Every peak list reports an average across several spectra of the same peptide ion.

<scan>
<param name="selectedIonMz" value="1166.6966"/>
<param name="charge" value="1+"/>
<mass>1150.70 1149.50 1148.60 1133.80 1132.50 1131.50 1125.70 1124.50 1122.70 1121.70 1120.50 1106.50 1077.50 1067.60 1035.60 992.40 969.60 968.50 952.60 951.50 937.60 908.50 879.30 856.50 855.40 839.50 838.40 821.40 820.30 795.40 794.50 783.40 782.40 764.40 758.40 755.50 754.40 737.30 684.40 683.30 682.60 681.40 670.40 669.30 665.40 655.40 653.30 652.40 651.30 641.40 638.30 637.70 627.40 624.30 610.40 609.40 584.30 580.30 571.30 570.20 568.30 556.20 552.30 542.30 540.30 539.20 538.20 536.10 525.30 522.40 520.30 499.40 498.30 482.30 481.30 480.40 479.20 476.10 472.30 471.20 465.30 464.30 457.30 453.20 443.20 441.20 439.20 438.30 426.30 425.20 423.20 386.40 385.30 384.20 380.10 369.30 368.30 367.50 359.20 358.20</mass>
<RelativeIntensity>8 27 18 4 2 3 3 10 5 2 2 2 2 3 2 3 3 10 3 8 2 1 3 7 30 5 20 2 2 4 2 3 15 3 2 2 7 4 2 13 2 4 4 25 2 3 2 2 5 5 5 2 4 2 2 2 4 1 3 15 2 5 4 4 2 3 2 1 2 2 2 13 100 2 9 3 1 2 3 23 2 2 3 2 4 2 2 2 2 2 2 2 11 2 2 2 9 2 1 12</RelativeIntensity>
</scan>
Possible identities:
* VVLPMELPIR: very strong
Mods: none
Calculated monoisotopic mass: 1165.6893 Da
Matched intensity: 47%
Cleavages seen: 4 of 9
Taxon: Rattus norvegicus
Order not fixed by the main ion series: P4-E6, P8-R10
Peaks accounted for: y4 = 498.30, y7 = 855.40, b6 = 669.30, y7-NH3 = 838.40, parent-H2O = 1148.60, b7 = 782.40, y4 M+1 = 499.40, y3 = 385.30, y8 = 968.50, y4-NH3 = 481.30, y7 M+1 = 856.50, y7-NH3 M+1 = 839.50, b6 M+1 = 670.40, y8 M+1 = 969.60, b7 M+1 = 783.40, y4-NH3 M+1 = 482.30, y3 M+1 = 386.40

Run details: Derived from Rattus norvegicus. Fragmentation mode: CID. Expect fragment mass errors of up to 0.5 m/z.